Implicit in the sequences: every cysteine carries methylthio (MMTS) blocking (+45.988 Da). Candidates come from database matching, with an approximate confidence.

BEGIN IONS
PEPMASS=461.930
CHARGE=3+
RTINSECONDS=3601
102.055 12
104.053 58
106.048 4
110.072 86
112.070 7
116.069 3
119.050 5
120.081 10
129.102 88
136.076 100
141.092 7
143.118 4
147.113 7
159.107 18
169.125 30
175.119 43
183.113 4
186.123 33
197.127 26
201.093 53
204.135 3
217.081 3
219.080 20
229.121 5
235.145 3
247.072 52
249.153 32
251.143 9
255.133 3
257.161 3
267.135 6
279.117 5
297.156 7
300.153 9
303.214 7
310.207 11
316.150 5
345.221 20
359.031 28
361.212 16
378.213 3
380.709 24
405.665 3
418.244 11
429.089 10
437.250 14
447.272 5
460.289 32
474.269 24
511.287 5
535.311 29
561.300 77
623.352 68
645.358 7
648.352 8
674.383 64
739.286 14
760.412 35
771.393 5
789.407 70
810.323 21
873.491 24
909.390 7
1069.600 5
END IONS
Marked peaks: 102.055 is a1 | 110.072 is imm(H) | 136.076 is imm(Y) | 175.119 is y1 | 257.161 is y2-NH3 | 297.156 is b3-H2O | 380.709 is y6²⁺ | 437.250 is y7²⁺ | 447.272 is int(PVLH) | 460.289 is y4 | 511.287 is b5 | 535.311 is y9²⁺ | 623.352 is y5 | 760.412 is y6 | 873.491 is y7
ID: [Acetyl]-SGKPVLHYVSVR
How sure: very likely, 90%
Next best: SGK[Acetyl]PVLHYVSVR (long shot, 10%)
Molecular formula: C63H102N18O17
Bond coverage: 6 of 11
Source protein: glutathione transferase (LOC100859645, A0A8V0X7B2)
Position in protein: 2-13
Observed mass: 1382.768 Da
Further peaks fit a co-eluting peptide: YLAEVACGDDRK, charge 3, m/z 462.54; its peaks: 147.113 is y1 | 303.214 is y2 | 418.244 is y3 | 739.286 is y6 | 810.323 is y7 | 909.390 is y8

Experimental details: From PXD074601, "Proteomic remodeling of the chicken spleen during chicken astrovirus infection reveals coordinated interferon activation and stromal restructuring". In terms of species, the sample is from Gallus gallus. Spleen homogenized in SDS buffer, FASP digestion with trypsin/LysC after TCEP reduction and MMTS alkylation; nanoAcquity UPLC RP-18 160 min gradient, Q Exactive, data-dependent top-12 MS/MS, label-free quantification. Conditions of this sample: strain: specific-pathogen-free White Leghorn; material: spleen; time: 4 days post-infection. The protease here was trypsin. MS/MS acquired on Q Exactive.